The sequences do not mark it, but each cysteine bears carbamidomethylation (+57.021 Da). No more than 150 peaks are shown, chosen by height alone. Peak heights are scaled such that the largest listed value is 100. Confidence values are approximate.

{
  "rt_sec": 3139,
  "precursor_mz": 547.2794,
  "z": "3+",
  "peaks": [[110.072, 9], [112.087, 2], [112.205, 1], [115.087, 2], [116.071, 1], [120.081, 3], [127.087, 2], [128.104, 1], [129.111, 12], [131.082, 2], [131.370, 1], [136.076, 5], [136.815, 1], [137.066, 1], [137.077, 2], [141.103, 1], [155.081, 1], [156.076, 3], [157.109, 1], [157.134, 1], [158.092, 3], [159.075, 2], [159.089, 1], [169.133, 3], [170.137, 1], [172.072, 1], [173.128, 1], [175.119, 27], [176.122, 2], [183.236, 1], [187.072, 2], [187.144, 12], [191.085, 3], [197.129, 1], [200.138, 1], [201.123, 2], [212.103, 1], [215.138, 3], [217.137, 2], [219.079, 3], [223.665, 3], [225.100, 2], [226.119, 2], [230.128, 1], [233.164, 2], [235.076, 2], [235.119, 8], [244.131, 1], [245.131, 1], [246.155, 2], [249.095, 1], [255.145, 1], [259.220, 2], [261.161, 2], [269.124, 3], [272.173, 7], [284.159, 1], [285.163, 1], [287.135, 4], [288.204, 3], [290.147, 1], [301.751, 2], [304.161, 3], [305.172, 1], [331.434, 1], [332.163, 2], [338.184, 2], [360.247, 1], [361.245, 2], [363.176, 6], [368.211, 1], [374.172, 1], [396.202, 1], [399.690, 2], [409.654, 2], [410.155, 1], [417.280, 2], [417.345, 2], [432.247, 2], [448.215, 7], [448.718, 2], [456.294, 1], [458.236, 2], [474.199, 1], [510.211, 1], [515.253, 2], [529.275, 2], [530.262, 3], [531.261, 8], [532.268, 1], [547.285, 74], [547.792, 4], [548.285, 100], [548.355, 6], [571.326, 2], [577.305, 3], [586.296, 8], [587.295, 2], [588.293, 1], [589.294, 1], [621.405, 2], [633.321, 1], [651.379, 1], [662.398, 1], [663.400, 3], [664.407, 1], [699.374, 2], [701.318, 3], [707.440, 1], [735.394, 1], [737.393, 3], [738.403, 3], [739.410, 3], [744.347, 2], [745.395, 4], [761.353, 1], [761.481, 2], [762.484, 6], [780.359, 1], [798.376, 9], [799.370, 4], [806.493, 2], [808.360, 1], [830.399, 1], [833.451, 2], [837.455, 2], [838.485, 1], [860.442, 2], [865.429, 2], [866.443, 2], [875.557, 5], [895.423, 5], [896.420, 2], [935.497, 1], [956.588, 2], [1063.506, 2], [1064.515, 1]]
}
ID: TLPHQPAPPDAGPGER, probability 0.99
PTMs: none
Molecular formula: C71H110N22O23
Theoretical neutral mass: 1638.8114 Da
Error: +3.0 ppm
Share of listed intensity explained: 25%
Cleavages seen: 10 of 15
Protein: CRACD-like protein (CRACDL, Q6NV74)
Protein positions: 772-787
Observed mass: 1638.816 Da
Termini: one end was not made by the enzyme
Order not fixed by the main ion series: T1-L2, P3-Q5, P6-A7, P13-G14
Marked peaks: {"175.119": "y1", "304.161": "y2", "458.236": "y4", "515.253": "y5", "586.296": "y6", "701.318": "y7", "798.376": "y8", "399.690": "y8^2+", "895.423": "y9", "448.215": "y9^2+", "1063.506": "y11", "215.138": "b2", "577.305": "b5", "745.395": "b7", "157.109": "y1-H2O", "158.092": "y1-NH3", "287.135": "y2-NH3", "780.359": "y8-H2O", "197.129": "b2-H2O", "187.144": "a2", "212.103": "internal GPG", "226.119": "internal AGP", "363.176": "internal PHQ", "110.072": "immonium H", "112.087": "immonium R-NH3", "176.122": "y1 iso1", "448.718": "y9^2+ iso1", "587.295": "y6 iso1", "588.293": "y6 iso2", "896.420": "y9 iso1", "1064.515": "y11 iso1"}

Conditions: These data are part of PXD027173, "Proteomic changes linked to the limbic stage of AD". Sample source (organism): Homo sapiens. Sample details: material: brain tissue, entorhinal cortex; clinical group: Alzheimer's disease (Braak stage III-IV); extract: NAS-d3 chemical acetylation, unenriched peptides (global proteome and acetylome). Digestion of the proteins employed trypsin. Instrument = Q Exactive HF; fragmentation = HCD.